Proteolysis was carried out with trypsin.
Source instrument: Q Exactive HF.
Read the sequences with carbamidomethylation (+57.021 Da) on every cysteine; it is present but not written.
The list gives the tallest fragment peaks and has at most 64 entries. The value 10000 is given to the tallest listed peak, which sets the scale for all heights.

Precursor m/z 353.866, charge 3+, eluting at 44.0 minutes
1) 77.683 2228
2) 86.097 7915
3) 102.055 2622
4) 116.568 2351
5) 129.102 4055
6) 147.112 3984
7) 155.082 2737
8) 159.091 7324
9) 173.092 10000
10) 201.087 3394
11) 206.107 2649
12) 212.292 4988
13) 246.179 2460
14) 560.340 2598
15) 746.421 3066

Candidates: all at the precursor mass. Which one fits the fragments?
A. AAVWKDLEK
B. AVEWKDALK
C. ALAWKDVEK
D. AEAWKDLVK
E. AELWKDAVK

Choose E, AELWKDAVK.

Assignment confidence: 99%
Peak assignments:
y1: 147.112
y2: 246.179
y5: 560.340
y6: 746.421
b2: 201.087
y1-H2O: 129.102
a2: 173.092
imm(L/I): 86.097
imm(E): 102.055
imm(W): 159.091